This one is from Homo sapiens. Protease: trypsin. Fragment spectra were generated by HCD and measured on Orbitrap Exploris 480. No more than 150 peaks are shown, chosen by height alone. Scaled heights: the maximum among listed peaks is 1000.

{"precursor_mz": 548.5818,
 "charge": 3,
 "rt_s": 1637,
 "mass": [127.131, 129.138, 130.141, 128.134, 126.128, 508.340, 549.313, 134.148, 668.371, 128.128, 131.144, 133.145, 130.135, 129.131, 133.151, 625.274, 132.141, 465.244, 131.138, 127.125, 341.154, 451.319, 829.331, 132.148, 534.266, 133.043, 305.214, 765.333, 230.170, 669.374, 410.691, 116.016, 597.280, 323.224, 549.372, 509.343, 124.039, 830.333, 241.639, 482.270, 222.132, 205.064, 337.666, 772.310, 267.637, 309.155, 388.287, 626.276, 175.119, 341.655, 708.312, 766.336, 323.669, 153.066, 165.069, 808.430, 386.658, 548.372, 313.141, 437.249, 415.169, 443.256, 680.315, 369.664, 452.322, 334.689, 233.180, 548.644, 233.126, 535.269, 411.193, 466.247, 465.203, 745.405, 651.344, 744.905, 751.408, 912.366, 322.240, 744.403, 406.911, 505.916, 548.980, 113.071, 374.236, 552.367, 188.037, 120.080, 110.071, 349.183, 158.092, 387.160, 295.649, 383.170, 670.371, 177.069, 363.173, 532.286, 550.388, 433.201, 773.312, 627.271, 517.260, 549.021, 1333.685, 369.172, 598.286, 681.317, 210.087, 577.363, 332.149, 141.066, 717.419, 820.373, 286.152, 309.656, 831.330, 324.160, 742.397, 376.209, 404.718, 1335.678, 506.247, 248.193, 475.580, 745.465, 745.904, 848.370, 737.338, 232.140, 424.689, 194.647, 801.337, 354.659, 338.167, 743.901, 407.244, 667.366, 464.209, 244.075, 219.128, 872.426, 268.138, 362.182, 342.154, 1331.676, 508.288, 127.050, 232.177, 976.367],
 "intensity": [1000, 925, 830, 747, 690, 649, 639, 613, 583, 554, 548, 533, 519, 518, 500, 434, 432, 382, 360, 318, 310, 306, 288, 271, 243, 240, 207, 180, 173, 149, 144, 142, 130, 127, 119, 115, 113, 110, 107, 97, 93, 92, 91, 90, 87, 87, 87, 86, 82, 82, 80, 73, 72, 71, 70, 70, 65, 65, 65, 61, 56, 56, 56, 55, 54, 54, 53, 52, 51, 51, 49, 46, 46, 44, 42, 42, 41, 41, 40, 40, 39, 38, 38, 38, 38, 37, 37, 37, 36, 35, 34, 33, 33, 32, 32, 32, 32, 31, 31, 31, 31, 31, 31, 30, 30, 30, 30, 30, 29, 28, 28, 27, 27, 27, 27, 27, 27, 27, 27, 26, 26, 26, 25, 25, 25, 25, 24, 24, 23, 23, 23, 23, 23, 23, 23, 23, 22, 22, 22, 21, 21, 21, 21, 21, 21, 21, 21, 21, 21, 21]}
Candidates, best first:
1) (tmtpro)-C(cam)C(cam)M(ox)GM(ox)C(cam)GK(tmtpro) (99%)
Mods: a TMTpro tag on the N-terminus, carbamidomethylation on C1, carbamidomethylation on C2, oxidation on M3, oxidation on M5, carbamidomethylation on C6 and a TMTpro tag on K8
Theoretical neutral mass: 1642.7255 Da
Mass error: -1.2 ppm
Bond coverage: 7 of 7
Order not shown by the fragments: none
Fragment assignments:
| m/z | ion |
|---|---|
| 127.131 | reporter |
| 129.138 | reporter |
| 130.141 | reporter |
| 128.134 | reporter |
| 126.128 | reporter |
| 508.340 | y2 |
| 134.148 | reporter |
| 668.371 | y3 |
| 128.128 | reporter |
| 131.144 | reporter |
| 133.145 | reporter |
| 130.135 | reporter |
| 129.131 | reporter |
| 133.151 | reporter |
| 625.274 | b2 |
| 132.141 | reporter |
| 465.244 | b1 |
| 131.138 | reporter |
| 127.125 | reporter |
| 451.319 | y1 |
| 829.331 | b4 |
| 132.148 | reporter |
| 133.043 | immonium C(cam) |
| 305.214 | whole tag |
| 765.333 | b4-CH4SO |
| 669.374 | y3 isotope |
| 597.280 | a2 |
| 509.343 | y2 isotope |
| 830.333 | b4 isotope |
| 772.310 | b3 |
| 626.276 | b2 isotope |
| 708.312 | b3-CH4SO |
| 766.336 | b4-CH4SO isotope |
| 808.430 | y5-CH4SO |
| 437.249 | a1 |
| 452.322 | y1 isotope |
| 334.689 | y3^2+ |
| 466.247 | b1 isotope |
| 651.344 | y3-NH3 |
| 751.408 | y4-CH4SO |
| 912.366 | b5-CH4SO |
| 670.371 | y3 2nd isotope |
| 773.312 | b3 isotope |
| 598.286 | a2 isotope |
| 831.330 | b4 2nd isotope |
| 801.337 | a4 |
| 872.426 | y5 |
| 976.367 | b5 |